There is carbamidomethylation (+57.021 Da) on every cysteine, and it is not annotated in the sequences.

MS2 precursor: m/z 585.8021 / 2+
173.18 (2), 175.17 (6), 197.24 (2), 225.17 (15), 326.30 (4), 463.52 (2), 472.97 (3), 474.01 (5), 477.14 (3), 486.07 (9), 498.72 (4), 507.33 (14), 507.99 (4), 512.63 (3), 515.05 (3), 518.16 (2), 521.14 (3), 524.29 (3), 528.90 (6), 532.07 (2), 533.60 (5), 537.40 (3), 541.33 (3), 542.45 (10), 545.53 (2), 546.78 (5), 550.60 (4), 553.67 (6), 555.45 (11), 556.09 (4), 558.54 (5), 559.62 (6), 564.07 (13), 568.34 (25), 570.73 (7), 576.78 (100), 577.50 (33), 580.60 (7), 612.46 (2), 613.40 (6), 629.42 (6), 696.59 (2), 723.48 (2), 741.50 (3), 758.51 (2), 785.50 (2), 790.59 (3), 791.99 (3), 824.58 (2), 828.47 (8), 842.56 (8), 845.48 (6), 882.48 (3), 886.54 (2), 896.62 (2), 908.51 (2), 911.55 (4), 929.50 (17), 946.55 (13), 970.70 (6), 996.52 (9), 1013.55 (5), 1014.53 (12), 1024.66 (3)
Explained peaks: 175.17 = y1 +R; 558.54 = y4 +IRN; 629.42 = y5 +A; 758.51 = y6 +E; 845.48 = y7 +S; 946.55 = y8 +T; 542.45 = y9(2+) +H; 225.17 = b2 +SH; 326.30 = b3 +T; 613.40 = b6 +SEA; 882.48 = b8 +IR; 996.52 = b9 +N; 541.33 = y4-17; 612.46 = y5-17; 741.50 = y6-17; 828.47 = y7-17; 929.50 = y8-17; 524.29 = b5-18; 197.24 = a2; 576.78 = prec-18(2+)
Peptide: SHTSEAIRNR
Match confidence: 99%
Alternatives: none found
Modified residues: none; Elemental formula: C46H79N19O17; Theoretical neutral mass: 1169.5901 Da; Share of listed intensity explained: 46%; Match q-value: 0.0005; Protein match: Protein NDRG1 isoform X1 (NDRG1, A0ABM5GCS0)

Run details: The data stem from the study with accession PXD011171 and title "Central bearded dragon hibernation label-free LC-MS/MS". Sample from Pogona vitticeps. The study profiles transcriptome and proteome changes across the hibernation season in a reptile, the central bearded dragon. Brain, heart and skeletal muscle were taken from three male animals per time point; proteomics compared late hibernation with 2 months post-arousal using label-free quantification. Digestion: trypsin. Instrument for these spectra: Orbitrap Fusion Lumos. Expect fragment mass errors of up to 0.5 m/z.